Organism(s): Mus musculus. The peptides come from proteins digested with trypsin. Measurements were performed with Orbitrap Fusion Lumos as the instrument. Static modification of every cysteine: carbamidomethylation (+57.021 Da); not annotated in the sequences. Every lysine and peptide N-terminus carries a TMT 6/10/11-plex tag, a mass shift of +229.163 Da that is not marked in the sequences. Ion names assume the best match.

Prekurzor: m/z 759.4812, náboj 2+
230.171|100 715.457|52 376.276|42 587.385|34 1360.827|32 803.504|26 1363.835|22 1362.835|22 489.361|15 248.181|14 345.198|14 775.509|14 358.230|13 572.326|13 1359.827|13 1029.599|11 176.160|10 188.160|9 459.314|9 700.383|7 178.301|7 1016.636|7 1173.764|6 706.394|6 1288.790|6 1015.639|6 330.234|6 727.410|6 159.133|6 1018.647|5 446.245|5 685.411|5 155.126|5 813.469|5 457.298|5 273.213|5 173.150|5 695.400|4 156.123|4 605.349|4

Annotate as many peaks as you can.
ion	m/z
whole tag	230.171
b1	345.198
y4 2+	358.230
y1	376.276
b2	446.245
y2	489.361
y6 2+	587.385
int(TKPE)	685.411
y4	715.457
a3	775.509
b3	803.504
b5	1029.599
y6	1173.764

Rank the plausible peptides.
DTKPELK
Est. probability: 99%
Probably co-isolated: QVDQLTNDK (2+), giving b2 457.298, b3 572.326, y3 605.349, b4 700.383, y4 706.394, b5 813.469